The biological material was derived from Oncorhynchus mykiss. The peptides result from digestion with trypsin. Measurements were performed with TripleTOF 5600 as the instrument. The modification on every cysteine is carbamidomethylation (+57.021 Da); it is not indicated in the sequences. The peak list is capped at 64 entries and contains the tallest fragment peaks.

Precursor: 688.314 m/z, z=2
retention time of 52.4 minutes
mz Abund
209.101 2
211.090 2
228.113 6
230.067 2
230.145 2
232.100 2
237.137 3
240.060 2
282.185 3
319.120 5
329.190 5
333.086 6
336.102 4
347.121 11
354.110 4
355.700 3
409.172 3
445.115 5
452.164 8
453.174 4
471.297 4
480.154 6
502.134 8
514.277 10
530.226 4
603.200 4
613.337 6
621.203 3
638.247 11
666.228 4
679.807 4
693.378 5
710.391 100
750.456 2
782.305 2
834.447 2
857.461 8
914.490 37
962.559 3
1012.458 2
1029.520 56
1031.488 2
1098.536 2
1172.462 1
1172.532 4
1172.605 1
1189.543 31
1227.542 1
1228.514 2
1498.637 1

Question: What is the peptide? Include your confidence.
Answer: {"WCDGFPVANGPR": "almost certain"}

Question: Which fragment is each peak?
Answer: 319.120 a2, 329.190 y3, 333.086 int CDG, 347.121 b2, 355.700 y7^2, 480.154 int CDGF, 514.277 y5, 613.337 y6, 666.228 b5, 679.807 prec-NH3^2, 693.378 y7-NH3, 710.391 y7, 857.461 y8, 914.490 y9, 1029.520 y10, 1172.532 y11-NH3, 1189.543 y11

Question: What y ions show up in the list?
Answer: y3, y5, y6, y7, y8, y9, y10 and y11.

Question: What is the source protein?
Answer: Carbonic anhydrase (cahz, A0A8C7PHW8), residues 16 to 27; number of other genes with the same peptide: 1.